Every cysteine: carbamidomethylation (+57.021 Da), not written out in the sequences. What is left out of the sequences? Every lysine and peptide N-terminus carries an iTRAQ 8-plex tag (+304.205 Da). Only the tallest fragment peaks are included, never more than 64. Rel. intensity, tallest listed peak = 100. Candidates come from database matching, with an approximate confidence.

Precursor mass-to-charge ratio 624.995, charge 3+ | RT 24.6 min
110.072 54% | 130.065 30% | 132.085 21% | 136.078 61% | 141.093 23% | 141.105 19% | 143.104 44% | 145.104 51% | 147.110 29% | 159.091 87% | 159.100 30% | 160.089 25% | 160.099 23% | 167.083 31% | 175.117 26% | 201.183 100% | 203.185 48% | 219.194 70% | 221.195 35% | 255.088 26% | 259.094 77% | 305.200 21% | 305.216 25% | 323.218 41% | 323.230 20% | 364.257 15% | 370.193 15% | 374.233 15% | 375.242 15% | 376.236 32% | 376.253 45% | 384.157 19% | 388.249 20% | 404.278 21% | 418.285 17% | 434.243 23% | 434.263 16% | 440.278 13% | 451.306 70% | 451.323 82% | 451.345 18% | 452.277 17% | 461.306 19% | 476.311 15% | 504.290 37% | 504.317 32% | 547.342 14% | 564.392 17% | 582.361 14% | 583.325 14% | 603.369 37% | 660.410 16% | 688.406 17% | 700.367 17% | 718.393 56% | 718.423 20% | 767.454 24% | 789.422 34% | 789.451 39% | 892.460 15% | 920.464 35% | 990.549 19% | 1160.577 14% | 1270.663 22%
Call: AQVDAMWGQMK, near certain, 99%
Modifications: only the fixed ones | Elemental formula: C68[13C]14H133N21[15N]2O22S2 | Calculated monoisotopic mass: 1871.9847 Da | Intensity explained: 25% | Bonds covered: 9 of 10 | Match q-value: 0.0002 | Neutral mass: 1871.963 Da | Order not fixed by the main ion series: G8-Q9
Ion assignments: 159.091 W immonium; 451.323 y1; 718.393 b4; 376.253 b1; 789.451 b5; 603.369 b3; 920.464 b6; 504.317 b2; 305.216 tag ion; 767.454 y4; 476.311 a2; 582.361 y2

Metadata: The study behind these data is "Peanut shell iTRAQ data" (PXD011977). organism=Arachis hypogaea. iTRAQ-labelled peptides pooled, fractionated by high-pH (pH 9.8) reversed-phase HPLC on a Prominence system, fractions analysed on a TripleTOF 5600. Recorded for this sample: run type: fraction series; material: shell; extract: high-pH reversed-phase peptide fraction; itraq channels: mixed treatment conditions. Cleaved with trypsin. Data were collected on TripleTOF 5600.